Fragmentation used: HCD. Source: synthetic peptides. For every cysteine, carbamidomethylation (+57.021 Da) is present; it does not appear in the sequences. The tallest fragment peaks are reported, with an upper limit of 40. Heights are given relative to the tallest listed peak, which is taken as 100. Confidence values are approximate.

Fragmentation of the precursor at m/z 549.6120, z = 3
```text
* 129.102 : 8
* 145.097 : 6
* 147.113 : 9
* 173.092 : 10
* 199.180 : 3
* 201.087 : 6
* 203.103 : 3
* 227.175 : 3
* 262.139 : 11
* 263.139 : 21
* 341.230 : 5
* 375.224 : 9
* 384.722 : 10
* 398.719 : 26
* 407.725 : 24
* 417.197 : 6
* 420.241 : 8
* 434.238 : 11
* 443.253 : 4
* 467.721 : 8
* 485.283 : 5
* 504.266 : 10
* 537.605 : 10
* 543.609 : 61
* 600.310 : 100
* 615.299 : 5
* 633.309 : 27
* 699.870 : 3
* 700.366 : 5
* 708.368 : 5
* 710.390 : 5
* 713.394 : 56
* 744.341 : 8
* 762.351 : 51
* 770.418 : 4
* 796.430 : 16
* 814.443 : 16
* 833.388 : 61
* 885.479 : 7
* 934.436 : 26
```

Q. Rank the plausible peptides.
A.
1. RAISGDLTAEEELDK (99%)

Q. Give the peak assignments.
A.
600.310,b6
543.609,precursor-H2O(3+)
833.388,y7
713.394,b7
762.351,y6
633.309,y5
398.719,b8-H2O(2+)
934.436,y8
407.725,b8(2+)
796.430,b8-H2O
814.443,b8
262.139,y2
434.238,b9-H2O(2+)
504.266,y4
173.092,internal-TA
147.113,y1
375.224,y3
129.102,y1-H2O
744.341,y6-H2O
467.721,y8(2+)
885.479,b9
145.097,internal-TA-CO
201.087,internal-AE
417.197,y7(2+)
615.299,y5-H2O
341.230,b3
485.283,b5

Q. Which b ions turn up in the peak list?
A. b3, b5, b6, b7, b8 and b9.

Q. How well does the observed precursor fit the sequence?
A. The error is -1.0 ppm, given a calculated m/z of 549.6126.

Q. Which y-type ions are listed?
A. y1, y2, y3, y4, y5, y6, y7 and y8.